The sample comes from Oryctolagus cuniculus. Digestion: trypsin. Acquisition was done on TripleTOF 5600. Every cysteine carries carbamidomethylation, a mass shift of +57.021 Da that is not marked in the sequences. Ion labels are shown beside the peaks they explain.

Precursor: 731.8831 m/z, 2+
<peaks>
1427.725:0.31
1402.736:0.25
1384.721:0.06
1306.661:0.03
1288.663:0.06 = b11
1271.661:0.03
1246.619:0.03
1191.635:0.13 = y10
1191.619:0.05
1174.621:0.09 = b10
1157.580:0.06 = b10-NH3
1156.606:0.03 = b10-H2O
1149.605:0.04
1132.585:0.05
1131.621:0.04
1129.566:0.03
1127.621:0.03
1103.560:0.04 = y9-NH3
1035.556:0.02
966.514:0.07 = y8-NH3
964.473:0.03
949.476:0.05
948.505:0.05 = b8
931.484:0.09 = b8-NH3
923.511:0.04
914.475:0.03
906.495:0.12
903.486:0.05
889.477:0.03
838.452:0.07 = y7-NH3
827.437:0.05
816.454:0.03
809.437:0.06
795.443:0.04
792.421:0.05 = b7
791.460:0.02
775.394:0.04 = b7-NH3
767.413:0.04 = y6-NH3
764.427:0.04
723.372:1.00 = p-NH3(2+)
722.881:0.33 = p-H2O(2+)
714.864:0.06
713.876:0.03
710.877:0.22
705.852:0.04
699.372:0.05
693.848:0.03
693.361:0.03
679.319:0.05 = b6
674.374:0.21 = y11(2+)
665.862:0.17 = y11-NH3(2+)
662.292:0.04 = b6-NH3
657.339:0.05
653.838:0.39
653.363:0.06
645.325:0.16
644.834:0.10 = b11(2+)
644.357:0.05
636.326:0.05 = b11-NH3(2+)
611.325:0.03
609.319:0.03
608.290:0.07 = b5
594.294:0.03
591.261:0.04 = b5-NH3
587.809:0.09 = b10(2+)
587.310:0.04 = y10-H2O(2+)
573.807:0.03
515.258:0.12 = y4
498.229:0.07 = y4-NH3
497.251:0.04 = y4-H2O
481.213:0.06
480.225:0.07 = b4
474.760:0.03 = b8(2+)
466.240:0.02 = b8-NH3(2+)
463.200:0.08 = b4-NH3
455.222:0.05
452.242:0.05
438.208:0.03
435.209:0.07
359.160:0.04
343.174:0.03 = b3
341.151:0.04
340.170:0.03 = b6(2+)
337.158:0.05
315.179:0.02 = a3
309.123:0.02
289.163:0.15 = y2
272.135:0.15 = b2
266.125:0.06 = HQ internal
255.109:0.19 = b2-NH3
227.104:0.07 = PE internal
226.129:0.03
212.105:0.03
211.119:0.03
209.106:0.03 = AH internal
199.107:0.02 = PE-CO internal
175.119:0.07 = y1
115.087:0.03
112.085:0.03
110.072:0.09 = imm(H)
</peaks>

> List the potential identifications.
DRAHQALRPENR (99%)

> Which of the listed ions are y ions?
y1, y2, y4, y10 and y11.

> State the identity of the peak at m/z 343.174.
The signal at m/z 343.174 corresponds to b3, namely the first 3 residues (DRA), charge 1+.

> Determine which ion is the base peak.
The ion p-NH3(2+) accounts for m/z 723.372: the whole peptide after loss of ammonia.